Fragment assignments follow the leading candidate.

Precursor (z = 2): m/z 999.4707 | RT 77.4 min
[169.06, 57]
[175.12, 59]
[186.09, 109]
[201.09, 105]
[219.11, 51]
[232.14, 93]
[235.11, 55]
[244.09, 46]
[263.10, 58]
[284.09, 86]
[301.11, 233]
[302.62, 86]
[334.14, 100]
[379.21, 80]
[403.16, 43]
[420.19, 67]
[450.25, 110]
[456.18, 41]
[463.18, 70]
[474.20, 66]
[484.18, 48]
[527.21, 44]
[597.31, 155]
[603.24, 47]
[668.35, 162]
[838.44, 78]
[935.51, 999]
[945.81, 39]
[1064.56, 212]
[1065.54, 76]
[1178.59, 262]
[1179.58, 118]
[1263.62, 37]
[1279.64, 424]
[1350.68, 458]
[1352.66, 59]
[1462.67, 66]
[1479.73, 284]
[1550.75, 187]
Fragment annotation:
175.12 → y1+ +R
232.14 → y2+ +G
379.21 → y3+ +F
450.25 → y4+ +A
597.31 → y5+ +F
668.35 → y6+ +A
935.51 → y9+ +PGL
1064.56 → y10+ +E
1178.59 → y11+ +N
1279.64 → y12+ +T
1350.68 → y13+ +A
1479.73 → y14+ +E
1550.75 → y15+ +A
186.09 → b2+ +GQ
301.11 → b3+ +D
169.06 → b2-NH3+
284.09 → b3-NH3+
201.09 → int. AE
219.11 → int. FA
235.11 → int. DF-CO
244.09 → int. QD
263.10 → int. DF
334.14 → int. DFA
463.18 → int. DFAE
Likeliest peptide: GQDFAEATNEPGLAFAFGR
Reliability: very high
Mods: none
Chemical formula: C89H128N24O29
Monoisotopic mass: 1996.9279 Da
Intensity explained: 83%
Cleavages seen: 15 of 18
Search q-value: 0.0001
From protein: saccharopepsin (ASPBRDRAFT_203769, A0A1L9UWL2)
Observed mass: 1996.927 Da
Order taken from the database: G1-Q2, P11-L13

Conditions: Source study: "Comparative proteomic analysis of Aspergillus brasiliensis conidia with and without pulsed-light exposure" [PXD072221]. organism=Aspergillus brasiliensis CBS 101740. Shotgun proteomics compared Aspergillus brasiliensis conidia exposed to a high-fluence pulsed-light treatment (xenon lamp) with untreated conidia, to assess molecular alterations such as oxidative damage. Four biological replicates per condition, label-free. Sample details: strain: CBS 101740; material: conidia; treatment: pulsed light; dose: 1.24 J/cm2. enzyme=trypsin. Mass spectrometer: Q Exactive HF.